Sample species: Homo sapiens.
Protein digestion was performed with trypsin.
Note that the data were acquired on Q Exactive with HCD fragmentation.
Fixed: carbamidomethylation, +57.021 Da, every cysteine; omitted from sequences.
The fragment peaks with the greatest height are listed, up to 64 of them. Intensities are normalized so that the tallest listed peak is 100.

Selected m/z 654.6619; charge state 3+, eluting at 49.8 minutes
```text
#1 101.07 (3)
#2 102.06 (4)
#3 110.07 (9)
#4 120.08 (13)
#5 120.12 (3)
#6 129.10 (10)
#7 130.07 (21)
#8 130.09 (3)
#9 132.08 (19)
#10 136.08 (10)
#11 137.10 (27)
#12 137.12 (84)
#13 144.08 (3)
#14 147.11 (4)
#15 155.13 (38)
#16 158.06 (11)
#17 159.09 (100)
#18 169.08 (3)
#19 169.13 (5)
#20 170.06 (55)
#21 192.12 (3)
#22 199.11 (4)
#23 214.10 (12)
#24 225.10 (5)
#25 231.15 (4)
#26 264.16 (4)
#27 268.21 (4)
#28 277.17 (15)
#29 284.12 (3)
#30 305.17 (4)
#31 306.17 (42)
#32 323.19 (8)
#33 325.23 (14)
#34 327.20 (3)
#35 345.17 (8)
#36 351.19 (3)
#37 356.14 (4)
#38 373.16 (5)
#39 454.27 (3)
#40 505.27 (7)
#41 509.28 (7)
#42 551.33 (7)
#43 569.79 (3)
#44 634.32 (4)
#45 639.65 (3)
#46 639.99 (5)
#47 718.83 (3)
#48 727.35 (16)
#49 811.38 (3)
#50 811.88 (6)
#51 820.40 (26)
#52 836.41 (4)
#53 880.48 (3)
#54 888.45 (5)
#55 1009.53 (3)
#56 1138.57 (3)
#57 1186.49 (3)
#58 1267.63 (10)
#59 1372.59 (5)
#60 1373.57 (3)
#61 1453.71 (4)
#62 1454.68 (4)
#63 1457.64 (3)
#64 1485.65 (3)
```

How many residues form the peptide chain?
It has 14 residues.

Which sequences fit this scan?
WK(+8)WWEEER(+10)YPEGIK(+8)
Confidence: secure

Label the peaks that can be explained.
102.06 [Imm-E], 136.08 [Imm-Y], 137.12 [y1-H2O], 155.13 [y1], 159.09 [Imm-W], 268.21 [y2], 284.12 [internal-PEG], 306.17 [b2-NH3], 323.19 [b2], 325.23 [y3], 345.17 [internal-WW-CO], 373.16 [internal-WW], 454.27 [y4], 505.27 [y8(2+)], 509.28 [b3], 551.33 [y5], 569.79 [y9(2+)], 634.32 [y10(2+)], 727.35 [y11(2+)], 811.88 [y12-NH3(2+)], 820.40 [y12(2+)], 888.45 [y13(2+)], 1009.53 [y8], 1138.57 [y9], 1267.63 [y10], 1453.71 [y11]

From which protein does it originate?
DNA topoisomerase 1 (TOP1, P11387), residues 203 to 216.

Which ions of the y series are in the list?
y1, y2, y3, y4, y5, y8, y9, y10, y11, y12 and y13.

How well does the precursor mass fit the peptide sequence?
Taking 654.6633 as the calculated m/z, the error equals -2.2 ppm.